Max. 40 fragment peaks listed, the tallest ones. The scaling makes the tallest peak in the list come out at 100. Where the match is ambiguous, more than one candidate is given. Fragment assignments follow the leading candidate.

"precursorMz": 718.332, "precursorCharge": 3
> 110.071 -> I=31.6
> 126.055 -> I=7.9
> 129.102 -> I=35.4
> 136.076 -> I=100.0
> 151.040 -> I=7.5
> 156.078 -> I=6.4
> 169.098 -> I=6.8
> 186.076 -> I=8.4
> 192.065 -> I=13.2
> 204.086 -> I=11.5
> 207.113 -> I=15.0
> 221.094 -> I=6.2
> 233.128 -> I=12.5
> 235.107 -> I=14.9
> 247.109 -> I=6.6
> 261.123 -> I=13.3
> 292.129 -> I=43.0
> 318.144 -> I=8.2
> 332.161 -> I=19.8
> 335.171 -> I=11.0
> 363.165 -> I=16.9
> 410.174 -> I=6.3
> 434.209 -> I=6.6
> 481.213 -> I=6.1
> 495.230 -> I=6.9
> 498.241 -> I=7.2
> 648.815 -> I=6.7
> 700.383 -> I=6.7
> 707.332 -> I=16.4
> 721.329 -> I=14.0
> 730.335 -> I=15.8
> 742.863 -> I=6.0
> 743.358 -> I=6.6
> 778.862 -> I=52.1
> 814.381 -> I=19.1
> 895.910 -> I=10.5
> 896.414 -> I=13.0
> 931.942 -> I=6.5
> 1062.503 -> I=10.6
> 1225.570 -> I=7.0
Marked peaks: 1062.503: y10, 1225.570: y11 +Y, 730.335: y13²⁺ +YA, 778.862: y14²⁺ +P, 814.381: y15²⁺ +A, 895.910: y16²⁺ +Y, 292.129: b3 +AGY, 363.165: b4 +A, 721.329: y13-H2O²⁺, 707.332: b14-NH3²⁺, 335.171: a4, 169.098: int. AP, 207.113: int. YA-CO, 221.094: int. GY, 233.128: int. PY-CO, 235.107: int. YA, 261.123: int. PY, 332.161: int. YAP, 110.071: immonium H, 136.076: immonium Y, 896.414: y16²⁺ M+1
Putative peptide: AGYAYAPYAYGGPKYYGSHP
Est. probability: 90%
Molecular formula: C104H133N23O28
Calculated mass: 2151.9690 Da
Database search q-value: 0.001
Order not shown by the fragments: A1-Y3, Y8-A9, G11-P20

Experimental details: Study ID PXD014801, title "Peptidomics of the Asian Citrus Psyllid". Sample source (organism): Diaphorina citri. Take into account that no protease digestion was applied to these peptides. Analysis was carried out on Orbitrap Fusion Lumos.